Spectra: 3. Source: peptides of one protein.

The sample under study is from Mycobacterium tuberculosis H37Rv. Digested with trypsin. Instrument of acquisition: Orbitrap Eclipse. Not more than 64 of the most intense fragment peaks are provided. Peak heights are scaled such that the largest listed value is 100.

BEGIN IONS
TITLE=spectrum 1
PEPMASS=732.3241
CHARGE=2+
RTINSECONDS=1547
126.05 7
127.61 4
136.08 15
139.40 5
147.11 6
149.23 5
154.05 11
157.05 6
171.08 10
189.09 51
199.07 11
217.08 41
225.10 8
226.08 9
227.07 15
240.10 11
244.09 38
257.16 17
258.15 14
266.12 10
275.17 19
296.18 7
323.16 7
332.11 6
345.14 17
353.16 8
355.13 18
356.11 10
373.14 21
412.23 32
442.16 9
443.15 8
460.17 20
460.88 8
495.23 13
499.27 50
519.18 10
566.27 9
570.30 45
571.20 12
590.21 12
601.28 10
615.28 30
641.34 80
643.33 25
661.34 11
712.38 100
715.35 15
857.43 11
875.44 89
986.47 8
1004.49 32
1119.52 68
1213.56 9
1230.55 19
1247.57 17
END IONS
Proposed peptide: SEQDEYAAASHQK, very strong, 99%
Assignments:
147.11 y(1)
275.17 y(2)
412.23 y(3)
499.27 y(4)
570.30 y(5)
641.34 y(6)
712.38 y(7)
875.44 y(8)
1004.49 y(9)
1119.52 y(10)
1247.57 y(11)
217.08 b(2)
345.14 b(3)
460.17 b(4)
257.16 y(2)-H2O
258.15 y(2)-NH3
857.43 y(8)-H2O
986.47 y(9)-H2O
1230.55 y(11)-NH3
615.28 y(11)-H2O(2+)
199.07 b(2)-H2O
442.16 b(4)-H2O
443.15 b(4)-NH3
571.20 b(5)-H2O
189.09 a(2)
225.10 internal SH
244.09 internal QD
266.12 internal HQ
355.13 internal EQD-H2O
373.14 internal EQD
136.08 immonium Y

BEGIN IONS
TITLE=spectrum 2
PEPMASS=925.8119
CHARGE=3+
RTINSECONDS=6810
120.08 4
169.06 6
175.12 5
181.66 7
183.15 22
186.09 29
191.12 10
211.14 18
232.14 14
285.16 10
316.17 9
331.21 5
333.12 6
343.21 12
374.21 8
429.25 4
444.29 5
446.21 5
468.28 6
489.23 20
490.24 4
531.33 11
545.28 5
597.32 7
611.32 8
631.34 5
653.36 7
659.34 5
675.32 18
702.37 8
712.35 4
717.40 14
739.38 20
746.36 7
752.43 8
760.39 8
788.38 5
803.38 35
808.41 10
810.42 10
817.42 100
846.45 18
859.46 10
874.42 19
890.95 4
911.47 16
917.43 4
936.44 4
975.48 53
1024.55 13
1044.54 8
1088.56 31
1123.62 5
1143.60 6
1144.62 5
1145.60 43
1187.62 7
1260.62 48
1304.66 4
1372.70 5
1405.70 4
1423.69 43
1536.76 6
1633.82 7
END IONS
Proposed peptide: ANVPASLVEYVIM(ox)GQVLTAGAGQM(ox)PAR, very strong, 99%
Assignments:
175.12 y(1)
343.21 y(3)
490.24 y(4)
675.32 y(6)
746.36 y(7)
803.38 y(8)
874.42 y(9)
975.48 y(10)
1088.56 y(11)
1187.62 y(12)
1372.70 y(14)
186.09 b(2)
285.16 b(3)
653.36 b(7)
752.43 b(8)
1044.54 b(10)
1143.60 b(11)
611.32 y(6)-CH4SO
739.38 y(8)-CH4SO
810.42 y(9)-CH4SO
911.47 y(10)-CH4SO
1024.55 y(11)-CH4SO
1123.62 y(12)-CH4SO
808.41 y(16)-NH3(2+)
169.06 b(2)-NH3
333.12 internal M(ox)GQ
446.21 internal IM(ox)GQ
468.28 internal PASLV
597.32 internal PASLVE
Likely co-fragmented peptide: AFPLYDGLEEWSLVGR/2 at m/z 926.47, with y(2) 232.14, b(3) 316.17, y(3) 331.21, b(4) 429.25, y(4) 444.29, y(5) 531.33, y(6) 717.40, y(7) 846.45, y(10) 1145.60, y(11) 1260.62, y(12) 1423.69, y(14) 1633.82

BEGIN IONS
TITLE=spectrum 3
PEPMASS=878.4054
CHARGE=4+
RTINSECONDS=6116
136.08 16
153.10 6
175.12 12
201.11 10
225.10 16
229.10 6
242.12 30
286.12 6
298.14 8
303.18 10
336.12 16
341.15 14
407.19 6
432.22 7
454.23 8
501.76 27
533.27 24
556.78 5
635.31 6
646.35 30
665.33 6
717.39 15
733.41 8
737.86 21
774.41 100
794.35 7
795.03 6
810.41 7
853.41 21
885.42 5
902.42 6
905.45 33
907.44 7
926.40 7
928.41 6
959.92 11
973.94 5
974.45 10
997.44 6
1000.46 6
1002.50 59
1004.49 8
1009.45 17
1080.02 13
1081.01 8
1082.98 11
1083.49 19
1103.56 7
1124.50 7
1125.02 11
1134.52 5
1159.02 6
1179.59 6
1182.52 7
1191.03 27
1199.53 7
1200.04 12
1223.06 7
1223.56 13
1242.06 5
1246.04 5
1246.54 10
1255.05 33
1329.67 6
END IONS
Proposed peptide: YGDVTVLDHM(ox)AYDGLHDVFTDQPMGALTEQR, very strong, 99%
Assignments:
175.12 y(1)
303.18 y(2)
432.22 y(3)
533.27 y(4)
646.35 y(5)
717.39 y(6)
774.41 y(7)
905.45 y(8)
1002.50 y(9)
501.76 y(9)(2+)
336.12 b(3)
635.31 b(6)
959.92 b(17)(2+)
1009.45 b(18)(2+)
1082.98 b(19)(2+)
1191.03 b(21)(2+)
794.35 b(21)(3+)
1255.05 b(22)(2+)
556.78 y(10)-H2O(2+)
1124.50 b(20)-H2O(2+)
1246.04 b(22)-H2O(2+)
1246.54 b(22)-NH3(2+)
201.11 internal PM-CO
229.10 internal PM
286.12 internal PMG
341.15 internal DQP
136.08 immonium Y
1083.49 b(19)(2+)+i

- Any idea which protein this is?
  Probable acetyl-CoA acetyltransferase (fadA4, P9WG69).

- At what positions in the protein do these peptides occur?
  ANVPASLVEYVIMGQVLTAGAGQMPAR (41-67), YGDVTVLDHMAYDGLHDVFTDQPMGALTEQR (134-164), SEQDEYAAASHQK (173-185).

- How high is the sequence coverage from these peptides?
  Coverage by residue: 71 of 393 (18%).